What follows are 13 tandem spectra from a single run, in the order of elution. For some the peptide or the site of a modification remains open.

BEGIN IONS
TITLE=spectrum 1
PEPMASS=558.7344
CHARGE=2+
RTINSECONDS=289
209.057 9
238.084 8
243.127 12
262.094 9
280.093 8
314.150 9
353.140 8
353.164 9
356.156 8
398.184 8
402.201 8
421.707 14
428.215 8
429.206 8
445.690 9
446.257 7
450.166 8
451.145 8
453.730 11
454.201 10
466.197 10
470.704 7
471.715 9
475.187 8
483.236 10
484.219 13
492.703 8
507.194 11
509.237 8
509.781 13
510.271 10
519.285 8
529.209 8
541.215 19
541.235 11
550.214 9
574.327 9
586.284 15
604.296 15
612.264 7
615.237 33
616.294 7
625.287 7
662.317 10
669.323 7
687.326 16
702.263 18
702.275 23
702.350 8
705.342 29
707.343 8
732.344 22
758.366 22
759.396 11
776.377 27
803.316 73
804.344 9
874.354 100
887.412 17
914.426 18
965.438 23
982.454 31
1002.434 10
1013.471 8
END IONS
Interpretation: NQATSATS[Phospho]EK
Confidence: about even
Runners-up: NQATSAT[Phospho]SEK, less likely; NQATS[Phospho]ATSEK, less likely
The site of the modification is ambiguous.
Protein's organism: Homo sapiens
Explained peaks (top candidate): 615.237 -> y5+ | 702.275 -> y6+ | 803.316 -> y7+ | 874.354 -> y8+ | 1002.434 -> y9+ | 314.150 -> b3+ | 604.296 -> y6-H3PO4+ | 705.342 -> y7-H3PO4+ | 776.377 -> y8-H3PO4+ | 492.703 -> y9-H2O++ | 484.219 -> b5-H2O+ | 550.214 -> precursor-NH3++

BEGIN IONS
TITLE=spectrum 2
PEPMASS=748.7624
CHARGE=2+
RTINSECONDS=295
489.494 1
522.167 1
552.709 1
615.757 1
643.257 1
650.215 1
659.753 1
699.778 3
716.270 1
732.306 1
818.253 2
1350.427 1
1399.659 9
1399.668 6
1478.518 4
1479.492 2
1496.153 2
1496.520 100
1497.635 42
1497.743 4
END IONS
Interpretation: REY[Phospho]EC[Carbamidomethyl]NEC[Carbamidomethyl]EK
Confidence: about even
Explained peaks: 818.253 -> b5+ | 1350.427 -> b9+ | 522.167 -> b7-H2O++ | 699.778 -> precursor-H3PO4++ | 1496.520 -> precursor+

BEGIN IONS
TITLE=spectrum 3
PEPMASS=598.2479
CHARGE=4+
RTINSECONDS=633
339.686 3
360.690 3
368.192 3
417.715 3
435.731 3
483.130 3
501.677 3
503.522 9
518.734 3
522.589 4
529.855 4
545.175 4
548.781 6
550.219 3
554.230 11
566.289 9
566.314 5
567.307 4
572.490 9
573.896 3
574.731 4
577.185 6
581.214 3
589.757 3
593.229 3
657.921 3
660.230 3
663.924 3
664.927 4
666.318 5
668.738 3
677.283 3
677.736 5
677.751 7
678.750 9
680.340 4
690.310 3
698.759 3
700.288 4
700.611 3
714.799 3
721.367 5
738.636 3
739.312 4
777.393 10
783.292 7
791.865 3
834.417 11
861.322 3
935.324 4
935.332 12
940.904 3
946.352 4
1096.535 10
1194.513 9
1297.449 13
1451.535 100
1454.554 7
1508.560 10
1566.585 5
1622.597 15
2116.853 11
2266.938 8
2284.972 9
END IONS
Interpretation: C[Carbamidomethyl]AAGATNVC[Carbamidomethyl]GPGT[Phospho]C[Carbamidomethyl]VNLPDGYR
Confidence: about even
Runners-up: C[Carbamidomethyl]AAGAT[Phospho]NVC[Carbamidomethyl]GPGTC[Carbamidomethyl]VNLPDGYR, less likely
The site of the modification is ambiguous.
Explained peaks (top candidate): 360.690 -> y6++ | 834.417 -> y7+ | 417.715 -> y7++ | 714.799 -> y12++ | 1297.449 -> b13+

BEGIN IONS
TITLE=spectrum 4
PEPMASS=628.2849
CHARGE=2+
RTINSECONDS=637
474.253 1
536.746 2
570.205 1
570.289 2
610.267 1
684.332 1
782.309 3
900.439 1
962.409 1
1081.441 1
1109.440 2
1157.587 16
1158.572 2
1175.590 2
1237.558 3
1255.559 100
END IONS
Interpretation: LRS[Phospho]SEEPTEK
Confidence: less likely
Runners-up: LRSS[Phospho]EEPTEK, less likely
The site of the modification is ambiguous.
Explained peaks (top candidate): 474.253 -> y4+ | 782.309 -> b6+ | 1109.440 -> b9+ | 684.332 -> b6-H3PO4+ | 962.409 -> b8-H2O+ | 1255.559 -> precursor+

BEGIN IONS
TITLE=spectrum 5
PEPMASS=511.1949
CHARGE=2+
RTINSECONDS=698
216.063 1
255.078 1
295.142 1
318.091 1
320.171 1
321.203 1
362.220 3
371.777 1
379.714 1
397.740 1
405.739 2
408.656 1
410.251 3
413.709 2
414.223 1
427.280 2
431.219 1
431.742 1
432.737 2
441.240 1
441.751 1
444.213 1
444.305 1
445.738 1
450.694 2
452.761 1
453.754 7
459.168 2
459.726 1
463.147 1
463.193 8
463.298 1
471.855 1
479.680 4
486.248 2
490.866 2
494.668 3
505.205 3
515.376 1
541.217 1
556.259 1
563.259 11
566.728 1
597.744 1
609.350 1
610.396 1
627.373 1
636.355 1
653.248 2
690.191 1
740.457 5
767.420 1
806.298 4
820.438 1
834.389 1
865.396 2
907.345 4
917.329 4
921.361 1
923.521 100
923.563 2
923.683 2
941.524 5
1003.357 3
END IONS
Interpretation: NTY[Phospho]VC[Carbamidomethyl]ER
Confidence: highly likely
Mods: phosphorylation on Y3 and carbamidomethylation on C5; Mass error: +1.6 ppm; Matched intensity: 8%; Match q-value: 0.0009; Protein's organism: Homo sapiens; Order taken from the database: V4-R7
Explained peaks: 563.259 -> y4+ | 806.298 -> y5+ | 907.345 -> y6+

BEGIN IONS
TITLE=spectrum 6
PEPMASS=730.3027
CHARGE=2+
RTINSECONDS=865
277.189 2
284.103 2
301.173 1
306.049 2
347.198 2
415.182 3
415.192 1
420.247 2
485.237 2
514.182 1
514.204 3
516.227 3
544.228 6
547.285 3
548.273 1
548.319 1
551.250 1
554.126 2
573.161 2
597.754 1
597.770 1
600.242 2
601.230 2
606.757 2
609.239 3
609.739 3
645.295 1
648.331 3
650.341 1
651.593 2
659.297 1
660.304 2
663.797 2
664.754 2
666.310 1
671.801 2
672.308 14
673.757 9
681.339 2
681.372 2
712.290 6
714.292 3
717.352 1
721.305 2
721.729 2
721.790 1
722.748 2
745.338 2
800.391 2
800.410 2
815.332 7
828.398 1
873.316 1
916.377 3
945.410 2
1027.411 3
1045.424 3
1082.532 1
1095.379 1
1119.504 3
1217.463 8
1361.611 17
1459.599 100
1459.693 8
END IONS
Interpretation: IEGDETS[Phospho]TEAATR
Confidence: highly likely
Mods: phosphorylation on S7; Mass error: +2.3 ppm; Matched intensity: 63%; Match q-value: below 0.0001; Protein's organism: Homo sapiens; Order taken from the database: G3-D4, E9-A10, A11-R13
Explained peaks: 347.198 -> y3+ | 547.285 -> y5+ | 648.331 -> y6+ | 815.332 -> y7+ | 916.377 -> y8+ | 1045.424 -> y9+ | 1217.463 -> y11+ | 609.239 -> y11++ | 673.757 -> y12++ | 415.182 -> b4+ | 544.228 -> b5+ | 717.352 -> y7-H3PO4+ | 1027.411 -> y9-H2O+ | 514.204 -> y9-H2O++ | 1119.504 -> y11-H3PO4+ | 600.242 -> y11-H2O++ | 664.754 -> y12-H2O++ | 714.292 -> b7-H3PO4+ | 1095.379 -> b10-H2O+ | 516.227 -> a5+ | 721.305 -> precursor-H2O++ | 721.790 -> precursor-NH3++ | 1459.599 -> precursor+ | 609.739 -> y11++ iso1

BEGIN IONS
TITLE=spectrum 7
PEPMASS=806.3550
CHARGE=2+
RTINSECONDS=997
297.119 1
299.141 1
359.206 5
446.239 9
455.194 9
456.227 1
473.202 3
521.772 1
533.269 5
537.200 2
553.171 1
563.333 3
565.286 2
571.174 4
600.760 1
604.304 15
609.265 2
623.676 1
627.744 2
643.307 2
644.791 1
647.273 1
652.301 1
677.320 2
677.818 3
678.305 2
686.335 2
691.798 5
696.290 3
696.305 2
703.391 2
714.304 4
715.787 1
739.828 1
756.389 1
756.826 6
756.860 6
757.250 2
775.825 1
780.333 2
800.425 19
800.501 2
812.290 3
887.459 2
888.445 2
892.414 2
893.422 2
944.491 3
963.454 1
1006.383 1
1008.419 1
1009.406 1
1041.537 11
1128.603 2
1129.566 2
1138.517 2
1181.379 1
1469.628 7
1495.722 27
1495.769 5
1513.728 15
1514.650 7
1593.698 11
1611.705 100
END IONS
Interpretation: AASSSS[Phospho]PGSPVASSPSR
Confidence: about even
Runners-up: AASSS[Phospho]SPGSPVASSPSR, less likely; AASS[Phospho]SSPGSPVASSPSR, less likely
The site of the modification is ambiguous.
Protein's organism: Homo sapiens
Explained peaks (top candidate): 359.206 -> y3+ | 446.239 -> y4+ | 533.269 -> y5+ | 604.304 -> y6+ | 800.425 -> y8+ | 887.459 -> y9+ | 944.491 -> y10+ | 1041.537 -> y11+ | 691.798 -> y14++ | 1469.628 -> y15+ | 571.174 -> b6+ | 812.290 -> b9+ | 1008.419 -> b11+ | 686.335 -> y7-NH3+ | 473.202 -> b6-H3PO4+ | 553.171 -> b6-H2O+ | 714.304 -> b9-H3PO4+ | 1611.705 -> precursor+

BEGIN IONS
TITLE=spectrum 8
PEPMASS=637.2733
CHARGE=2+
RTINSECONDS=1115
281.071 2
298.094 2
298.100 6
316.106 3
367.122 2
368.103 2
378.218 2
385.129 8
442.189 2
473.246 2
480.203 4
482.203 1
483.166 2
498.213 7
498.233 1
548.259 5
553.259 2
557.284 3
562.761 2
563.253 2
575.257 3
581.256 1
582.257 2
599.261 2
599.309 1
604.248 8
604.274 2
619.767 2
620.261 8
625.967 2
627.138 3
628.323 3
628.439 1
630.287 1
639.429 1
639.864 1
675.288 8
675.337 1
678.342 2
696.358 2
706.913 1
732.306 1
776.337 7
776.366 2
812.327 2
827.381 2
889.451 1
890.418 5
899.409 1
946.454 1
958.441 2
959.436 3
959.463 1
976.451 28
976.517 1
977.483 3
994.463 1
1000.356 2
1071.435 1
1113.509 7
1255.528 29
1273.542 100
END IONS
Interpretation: C[Carbamidomethyl]HSLTASY[Phospho]VR
Confidence: almost certain
Mods: carbamidomethylation on C1 and phosphorylation on Y8; Mass error: -0.1 ppm; Matched intensity: 61%; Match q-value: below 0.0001; Protein's organism: Homo sapiens; Order taken from the database: S7-Y8, V9-R10
Explained peaks: 604.248 -> y4+ | 675.288 -> y5+ | 776.337 -> y6+ | 976.451 -> y8+ | 1113.509 -> y9+ | 298.094 -> b2+ | 385.129 -> b3+ | 498.213 -> b4+ | 599.261 -> b5+ | 1000.356 -> b8+ | 958.441 -> y8-H2O+ | 548.259 -> y9-H2O++ | 367.122 -> b3-H2O+ | 480.203 -> b4-H2O+ | 581.256 -> b5-H2O+ | 1273.542 -> precursor+

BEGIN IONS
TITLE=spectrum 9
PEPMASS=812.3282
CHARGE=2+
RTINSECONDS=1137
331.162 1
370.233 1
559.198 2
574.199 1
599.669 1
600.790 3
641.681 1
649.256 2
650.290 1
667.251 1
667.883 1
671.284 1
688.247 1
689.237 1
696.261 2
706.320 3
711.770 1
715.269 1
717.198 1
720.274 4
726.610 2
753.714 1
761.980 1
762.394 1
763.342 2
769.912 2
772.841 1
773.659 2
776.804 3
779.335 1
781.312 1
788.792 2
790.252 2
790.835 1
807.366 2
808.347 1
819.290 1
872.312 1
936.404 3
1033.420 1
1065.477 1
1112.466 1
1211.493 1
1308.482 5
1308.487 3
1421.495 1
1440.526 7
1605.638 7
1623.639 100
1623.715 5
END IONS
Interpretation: AIMY[Phospho]EETTY[Phospho]SKK
Confidence: more likely than not
Runners-up: AIMY[Phospho]EETTYS[Phospho]KK, less likely; AIMY[Phospho]EETT[Phospho]YSKK, less likely
The site of the modification is ambiguous.
Protein's organism: Homo sapiens
Explained peaks (top candidate): 706.320 -> y5+ | 807.366 -> y6+ | 936.404 -> y7+ | 1308.482 -> y9+ | 720.274 -> y10++ | 776.804 -> y11++ | 559.198 -> b4+ | 688.247 -> b5+ | 1421.495 -> y10-H2O+ | 763.342 -> precursor-H3PO4++ | 1623.639 -> precursor+

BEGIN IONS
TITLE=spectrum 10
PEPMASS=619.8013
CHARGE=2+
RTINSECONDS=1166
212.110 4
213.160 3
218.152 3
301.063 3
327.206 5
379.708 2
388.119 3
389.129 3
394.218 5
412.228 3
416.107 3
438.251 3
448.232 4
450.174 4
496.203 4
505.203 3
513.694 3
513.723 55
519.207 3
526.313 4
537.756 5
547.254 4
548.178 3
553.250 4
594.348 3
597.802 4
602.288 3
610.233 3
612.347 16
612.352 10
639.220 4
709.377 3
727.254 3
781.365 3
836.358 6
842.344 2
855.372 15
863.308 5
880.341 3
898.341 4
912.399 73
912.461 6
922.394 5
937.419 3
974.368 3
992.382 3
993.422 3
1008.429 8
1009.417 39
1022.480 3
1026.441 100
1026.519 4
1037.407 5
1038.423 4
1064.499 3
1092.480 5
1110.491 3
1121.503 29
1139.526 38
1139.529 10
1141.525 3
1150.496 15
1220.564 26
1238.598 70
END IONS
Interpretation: VLNGY[Phospho]SLQHK
Confidence: almost certain
Mods: phosphorylation on Y5; Mass error: +1.9 ppm; Matched intensity: 65%; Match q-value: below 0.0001; Protein's organism: Homo sapiens; Order taken from the database: S6-L7, Q8-H9
Explained peaks: 412.228 -> y3+ | 612.347 -> y5+ | 855.372 -> y6+ | 912.399 -> y7+ | 1026.441 -> y8+ | 513.723 -> y8++ | 1139.526 -> y9+ | 213.160 -> b2+ | 327.206 -> b3+ | 1092.480 -> b9+ | 394.218 -> y3-H2O+ | 1008.429 -> y8-H2O+ | 1009.417 -> y8-NH3+ | 610.233 -> b5-NH3+ | 937.419 -> b8-H2O+ | 1064.499 -> a9+ | 1238.598 -> precursor+

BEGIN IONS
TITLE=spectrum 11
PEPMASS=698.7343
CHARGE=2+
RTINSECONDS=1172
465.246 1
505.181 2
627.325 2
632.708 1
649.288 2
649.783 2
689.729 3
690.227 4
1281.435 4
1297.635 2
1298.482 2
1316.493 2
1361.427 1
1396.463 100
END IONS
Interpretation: DRDY[Phospho]FDY[Phospho]SR
Confidence: highly likely
Runners-up: DRDY[Phospho]FDYS[Phospho]R, less likely
The site of the modification is ambiguous.
Mods: phosphorylation on Y4 and phosphorylation on Y7; Mass error: +0.5 ppm; Matched intensity: 89%; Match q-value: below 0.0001; Protein's organism: Homo sapiens; Order taken from the database: R2-D6, Y7-R9
Explained peaks (top candidate): 505.181 -> y3+ | 1281.435 -> y8+ | 632.708 -> y8-NH3++ | 689.729 -> precursor-H2O++ | 690.227 -> precursor-NH3++ | 1396.463 -> precursor+

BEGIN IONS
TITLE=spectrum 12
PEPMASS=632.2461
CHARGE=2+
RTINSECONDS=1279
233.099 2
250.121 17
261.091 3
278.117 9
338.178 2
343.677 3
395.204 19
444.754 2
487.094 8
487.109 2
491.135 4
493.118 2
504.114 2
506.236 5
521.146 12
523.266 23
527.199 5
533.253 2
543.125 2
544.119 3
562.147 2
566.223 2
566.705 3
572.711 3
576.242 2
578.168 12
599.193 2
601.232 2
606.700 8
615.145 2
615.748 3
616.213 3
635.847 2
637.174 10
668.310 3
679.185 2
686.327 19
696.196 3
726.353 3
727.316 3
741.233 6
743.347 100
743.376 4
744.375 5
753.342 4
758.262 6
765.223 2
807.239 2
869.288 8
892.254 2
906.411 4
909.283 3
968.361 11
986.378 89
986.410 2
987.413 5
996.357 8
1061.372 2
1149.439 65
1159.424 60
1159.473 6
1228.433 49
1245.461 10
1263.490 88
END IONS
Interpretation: NYY[Phospho]GYQGYR
Confidence: almost certain
Mods: phosphorylation on Y3; Mass error: +1.5 ppm; Matched intensity: 64%; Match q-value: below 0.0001; Protein's organism: Homo sapiens; Order taken from the database: Y8-R9
Explained peaks: 338.178 -> y2+ | 395.204 -> y3+ | 523.266 -> y4+ | 686.327 -> y5+ | 743.347 -> y6+ | 986.378 -> y7+ | 1149.439 -> y8+ | 278.117 -> b2+ | 521.146 -> b3+ | 578.168 -> b4+ | 741.233 -> b5+ | 869.288 -> b6+ | 506.236 -> y4-NH3+ | 566.705 -> y8-NH3++ | 261.091 -> b2-NH3+ | 504.114 -> b3-NH3+ | 909.283 -> b7-NH3+ | 250.121 -> a2+ | 1263.490 -> precursor+

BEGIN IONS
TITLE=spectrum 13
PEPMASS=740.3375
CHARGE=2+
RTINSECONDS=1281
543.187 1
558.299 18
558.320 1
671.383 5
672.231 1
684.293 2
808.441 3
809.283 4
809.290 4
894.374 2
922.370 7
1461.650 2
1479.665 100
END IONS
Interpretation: LGY[Phospho]EEHIPGQTR
Confidence: highly likely
Mods: phosphorylation on Y3; Mass error: +3.3 ppm; Matched intensity: 94%; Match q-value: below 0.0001; Protein's organism: Homo sapiens; Order taken from the database: L1-E4, P8-R12
Explained peaks: 558.299 -> y5+ | 671.383 -> y6+ | 808.441 -> y7+ | 543.187 -> b4+ | 672.231 -> b5+ | 809.290 -> b6+ | 922.370 -> b7+ | 894.374 -> a7+ | 1479.665 -> precursor+

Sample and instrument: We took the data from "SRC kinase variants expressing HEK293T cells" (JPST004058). The biological material was derived from Homo sapiens. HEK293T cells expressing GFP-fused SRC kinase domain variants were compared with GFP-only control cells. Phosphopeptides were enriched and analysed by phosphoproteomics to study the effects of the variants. Lysate digested with EasyPep Mini kit; phosphopeptides enriched with High-Select TiO2 kit; LC-MS/MS. Experimental condition: strain: HEK293T; material: cell lysate; extract: TiO2 phosphopeptide enrichment. Digest: trypsin.